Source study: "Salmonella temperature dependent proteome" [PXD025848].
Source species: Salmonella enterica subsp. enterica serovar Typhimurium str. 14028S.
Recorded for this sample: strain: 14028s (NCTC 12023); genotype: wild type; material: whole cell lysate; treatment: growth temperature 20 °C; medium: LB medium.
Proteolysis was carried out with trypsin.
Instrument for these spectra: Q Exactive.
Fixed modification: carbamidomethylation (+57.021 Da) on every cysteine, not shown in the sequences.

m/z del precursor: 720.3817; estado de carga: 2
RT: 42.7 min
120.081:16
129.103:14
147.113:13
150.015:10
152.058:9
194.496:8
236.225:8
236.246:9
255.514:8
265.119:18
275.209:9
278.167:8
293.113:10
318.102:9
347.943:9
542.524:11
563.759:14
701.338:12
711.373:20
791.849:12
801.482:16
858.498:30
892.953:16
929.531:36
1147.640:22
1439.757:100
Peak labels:
y1: 147.11
y2: 275.21
y7: 801.48
y8: 858.50
y9: 929.53
y11: 1147.64
b2: 293.11
y1-H2O: 129.10
a2: 265.12
precursor-H2O++: 711.37
precursor: 1439.76
F immonium: 120.08
What it could be:
  EYAFAGPSVKDKK 99%
Modified residues: none | Formula: C66H102N16O20 | Precursor error: +2.2 ppm | Cleavages seen: 6 of 12 | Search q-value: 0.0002 | Order not shown by the fragments: E1-Y2, A3-F4, P7-D11